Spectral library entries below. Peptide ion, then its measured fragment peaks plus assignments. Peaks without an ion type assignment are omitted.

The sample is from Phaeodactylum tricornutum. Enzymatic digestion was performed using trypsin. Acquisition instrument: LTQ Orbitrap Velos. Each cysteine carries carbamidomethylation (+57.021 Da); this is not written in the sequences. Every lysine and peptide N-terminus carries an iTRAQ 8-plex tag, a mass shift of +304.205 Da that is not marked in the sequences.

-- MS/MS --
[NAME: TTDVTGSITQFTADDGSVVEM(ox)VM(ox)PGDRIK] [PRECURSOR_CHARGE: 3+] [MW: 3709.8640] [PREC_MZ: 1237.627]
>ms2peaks
230.113 / 6 <int. TQ>; 360.754 / 17 <y3++>; 406.253 / 14 <b1>; 435.187 / 5 <int. FTAD>; 451.317 / 15 <y1>
495.302 / 20 <y6++>; 536.819 / 9 <y7-CH4SO++>; 568.821 / 6 <y7++>; 622.330 / 39 <b3>; 691.869 / 12 <y9++>
720.493 / 19 <y3>; 721.396 / 29 <b4>; 822.443 / 17 <b5>; 879.468 / 9 <b6>; 895.487 / 17 <y14-CH4SO++>
927.488 / 17 <y14++>; 952.995 / 11 <y15-CH4SO++>; 966.500 / 13 <b7>; 972.587 / 6 <y6-NH3>; 985.001 / 9 <y15++>
989.601 / 44 <y6>; 1061.568 / 18 <b8-H2O>; 1072.638 / 9 <y7-CH4SO>; 1079.587 / 28 <b8>; 1136.627 / 17 <y7>
1162.628 / 7 <b9-H2O>; 1180.624 / 23 <b9>; 1216.291 / 100 <parent-CH4SO+++>; 1231.625 / 11 <parent-H2O+++>; 1231.948 / 30 <parent-NH3+++>
1290.703 / 8 <b10-H2O>; 1308.683 / 19 <b10>; 1316.649 / 7 <y21++>; 1445.212 / 8 <y24++>; 1447.785 / 13 <y10-CH4SO>
1455.756 / 19 <b11>; 1511.785 / 11 <y10>; 1742.894 / 10 <b14>; 1857.878 / 12 <b15>
Certainty: firm, 99%